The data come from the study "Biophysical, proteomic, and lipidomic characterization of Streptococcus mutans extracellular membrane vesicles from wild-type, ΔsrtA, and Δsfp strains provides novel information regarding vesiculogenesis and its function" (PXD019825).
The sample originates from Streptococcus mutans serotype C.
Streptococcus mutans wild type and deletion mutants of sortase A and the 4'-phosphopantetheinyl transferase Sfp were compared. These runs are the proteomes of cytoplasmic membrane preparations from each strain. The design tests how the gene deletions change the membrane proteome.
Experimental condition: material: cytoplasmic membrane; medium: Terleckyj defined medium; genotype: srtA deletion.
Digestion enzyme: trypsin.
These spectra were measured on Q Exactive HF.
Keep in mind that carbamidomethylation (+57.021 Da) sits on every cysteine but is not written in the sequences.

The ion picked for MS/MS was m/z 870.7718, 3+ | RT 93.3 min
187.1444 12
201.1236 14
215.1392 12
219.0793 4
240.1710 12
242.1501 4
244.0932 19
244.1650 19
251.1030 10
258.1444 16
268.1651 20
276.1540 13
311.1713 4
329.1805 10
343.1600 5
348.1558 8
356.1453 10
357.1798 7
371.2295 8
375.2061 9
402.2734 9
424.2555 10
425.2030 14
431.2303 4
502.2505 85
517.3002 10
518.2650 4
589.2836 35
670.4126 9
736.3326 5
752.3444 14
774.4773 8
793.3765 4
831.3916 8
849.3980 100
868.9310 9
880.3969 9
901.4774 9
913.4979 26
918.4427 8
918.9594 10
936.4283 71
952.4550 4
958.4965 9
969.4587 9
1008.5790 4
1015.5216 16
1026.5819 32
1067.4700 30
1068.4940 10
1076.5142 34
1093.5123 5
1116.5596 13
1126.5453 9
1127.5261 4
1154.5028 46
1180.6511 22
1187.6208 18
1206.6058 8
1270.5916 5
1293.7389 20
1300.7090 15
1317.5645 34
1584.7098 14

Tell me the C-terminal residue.
Lysine, written K.

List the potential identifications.
  LKEISVQDLPGIYSMSPYSPEEK - very strong, 99%

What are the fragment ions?
m/z 849.3980: y(7)
m/z 502.2505: y(4)
m/z 936.4283: y(8)
m/z 1154.5028: y(10)
m/z 589.2836: y(5)
m/z 1317.5645: y(11)
m/z 1026.5819: b(9)
m/z 1067.4700: y(9)
m/z 913.4979: b(8)
m/z 1180.6511: b(11)
m/z 1293.7389: b(12)
m/z 268.1651: int(LPG)
m/z 244.0932: int(QD)
m/z 258.1444: y(2)-18
m/z 201.1236: int(IS)
m/z 752.3444: y(6)
m/z 425.2030: y(7)(2+)
m/z 1584.7098: y(14)
m/z 276.1540: y(2)
m/z 356.1453: int(PEE)
m/z 251.1030: int(YS)
m/z 670.4126: b(6)
m/z 831.3916: y(7)-18
m/z 348.1558: int(SPY)
m/z 371.2295: b(3)
m/z 343.1600: int(VQD)
m/z 431.2303: int(PGIY)
m/z 219.0793: int(SM)
m/z 1008.5790: b(9)-18

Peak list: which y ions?
y2, y4, y5, y6, y7, y8, y9, y10, y11 and y14.